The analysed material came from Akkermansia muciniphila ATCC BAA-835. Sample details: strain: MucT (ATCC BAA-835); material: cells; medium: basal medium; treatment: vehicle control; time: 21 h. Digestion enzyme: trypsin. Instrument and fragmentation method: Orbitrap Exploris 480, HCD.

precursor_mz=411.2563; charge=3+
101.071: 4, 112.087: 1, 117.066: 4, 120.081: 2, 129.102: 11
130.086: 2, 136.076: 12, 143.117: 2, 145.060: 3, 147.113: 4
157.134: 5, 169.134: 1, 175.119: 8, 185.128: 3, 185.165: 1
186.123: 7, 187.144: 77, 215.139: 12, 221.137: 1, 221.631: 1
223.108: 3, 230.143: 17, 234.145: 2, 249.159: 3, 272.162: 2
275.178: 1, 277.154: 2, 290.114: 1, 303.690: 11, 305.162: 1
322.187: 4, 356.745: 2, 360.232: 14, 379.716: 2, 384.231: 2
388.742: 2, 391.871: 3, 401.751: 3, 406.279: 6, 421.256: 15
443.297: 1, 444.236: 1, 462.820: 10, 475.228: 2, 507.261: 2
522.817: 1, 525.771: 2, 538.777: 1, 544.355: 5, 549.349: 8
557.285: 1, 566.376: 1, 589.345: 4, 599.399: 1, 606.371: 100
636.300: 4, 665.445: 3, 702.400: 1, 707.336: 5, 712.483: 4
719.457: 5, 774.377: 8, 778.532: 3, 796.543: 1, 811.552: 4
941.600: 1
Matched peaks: 112.09 -> immonium R-NH3 | 117.07 -> a2 | 129.10 -> y1-H2O | 130.09 -> y1-NH3 | 136.08 -> immonium Y | 145.06 -> b2 | 147.11 -> y1 | 290.11 -> b3-H2O | 356.75 -> y6++ | 406.28 -> y7++ | 443.30 -> y4 | 462.82 -> y8++ | 544.36 -> y9++ | 599.40 -> y5 | 712.48 -> y6 | 811.55 -> y7
Plausible peptides:
1. GSYLVIRPAKK [0.90]
PTMs: none
Elemental formula: C57H98N16O14
Theoretical neutral mass: 1230.7448 Da
Matched intensity: 16%
Backbone bonds with an ion: 7 of 10
Source protein: Large ribosomal subunit protein uL3 (rplC, B2UMU0)
Protein's organism: Akkermansia muciniphila
Residues the ladder does not order: G1-S2, P8-K10
Likely also present: TLGKVFR/2 at m/z 410.76, with 175.12 -> y1 | 215.14 -> b2 | 272.16 -> b3 | 322.19 -> y2 | 421.26 -> y3 | 549.35 -> y4 | 606.37 -> y5 | 719.46 -> y6